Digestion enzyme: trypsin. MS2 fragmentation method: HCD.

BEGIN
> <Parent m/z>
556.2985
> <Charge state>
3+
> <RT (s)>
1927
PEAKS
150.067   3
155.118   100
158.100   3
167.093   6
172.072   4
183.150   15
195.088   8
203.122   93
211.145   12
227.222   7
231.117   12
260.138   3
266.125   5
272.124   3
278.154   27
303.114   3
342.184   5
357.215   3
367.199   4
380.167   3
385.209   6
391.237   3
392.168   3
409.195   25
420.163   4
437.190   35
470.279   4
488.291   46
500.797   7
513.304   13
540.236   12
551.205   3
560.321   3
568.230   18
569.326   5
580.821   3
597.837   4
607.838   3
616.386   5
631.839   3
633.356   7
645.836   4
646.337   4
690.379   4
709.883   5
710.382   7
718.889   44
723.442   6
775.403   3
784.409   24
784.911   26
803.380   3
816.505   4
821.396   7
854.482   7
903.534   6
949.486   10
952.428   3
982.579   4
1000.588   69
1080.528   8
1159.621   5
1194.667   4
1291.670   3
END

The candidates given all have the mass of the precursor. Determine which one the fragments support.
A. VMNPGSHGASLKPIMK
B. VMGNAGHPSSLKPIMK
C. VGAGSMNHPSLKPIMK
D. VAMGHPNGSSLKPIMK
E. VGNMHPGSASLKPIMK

B, sequence VMGNAGHPSSLKPIMK. Matched b and y fragment ions: 8 for A, 16 for B, 6 for C, 7 for D and 7 for E.

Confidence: very high
Peaks accounted for:
* 203.12 = a2+
* 1000.59 = y9+
* 488.29 = y4+
* 718.89 = y14++
* 278.15 = y2+
* 784.91 = y15++ iso1
* 784.41 = y15++
* 183.15 = int. PI-CO
* 513.30 = int. PSSLK
* 231.12 = b2+
* 211.15 = int. PI
* 195.09 = int. GH
* 633.36 = y12++
* 500.80 = y9++
* 710.38 = y14-NH3++
* 385.21 = int. PSSL
* 903.53 = y8+
* 167.09 = int. GH-CO
* 616.39 = y5+
* 266.13 = int. AGH
* 569.33 = y10++
* 709.88 = y14-H2O++
* 342.18 = int. PIM
* 597.84 = y11++
* 172.07 = int. GN
* 816.51 = y7+
* 470.28 = y4-H2O+
* 1194.67 = y11+
* 690.38 = y13++
* 982.58 = y9-H2O+
* 272.12 = int. PSS
* 560.32 = y10-H2O++
* 303.11 = int. MGN
* 391.24 = y3+
* 775.40 = y15-H2O++
* 380.17 = int. NAGH